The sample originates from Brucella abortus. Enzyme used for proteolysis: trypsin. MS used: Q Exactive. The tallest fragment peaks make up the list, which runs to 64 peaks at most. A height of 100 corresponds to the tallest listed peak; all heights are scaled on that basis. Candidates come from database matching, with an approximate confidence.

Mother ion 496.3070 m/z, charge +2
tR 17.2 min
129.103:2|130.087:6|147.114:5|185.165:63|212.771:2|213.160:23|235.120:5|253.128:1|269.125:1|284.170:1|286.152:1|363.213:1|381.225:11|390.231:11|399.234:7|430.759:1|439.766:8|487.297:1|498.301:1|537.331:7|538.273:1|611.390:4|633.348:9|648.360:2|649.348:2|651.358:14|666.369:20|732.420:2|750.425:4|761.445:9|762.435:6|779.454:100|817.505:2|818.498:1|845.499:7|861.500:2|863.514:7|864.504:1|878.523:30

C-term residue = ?
Lysine (K)

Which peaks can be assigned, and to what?
147.11 (y1), 284.17 (y2), 381.23 (y3), 537.33 (y4), 666.37 (y5), 779.45 (y6), 390.23 (y6++), 878.52 (y7), 439.77 (y7++), 213.16 (b2), 611.39 (b5), 845.50 (b7), 129.10 (y1-H2O), 130.09 (y1-NH3), 363.21 (y3-H2O), 648.36 (y5-H2O), 649.35 (y5-NH3), 761.45 (y6-H2O), 762.44 (y6-NH3), 861.50 (y7-NH3), 430.76 (y7-H2O++), 185.17 (a2), 817.51 (a7), 487.30 (p-H2O++), 235.12 (int PH), 286.15 (int ER), 399.23 (int IER)

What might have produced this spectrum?
* IVIERPHK [99%]

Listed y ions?
y1, y2, y3, y4, y5, y6 and y7.

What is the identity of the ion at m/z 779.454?
The signal at m/z 779.454 is annotated y6: the last 6 residues (IERPHK), charge 1+.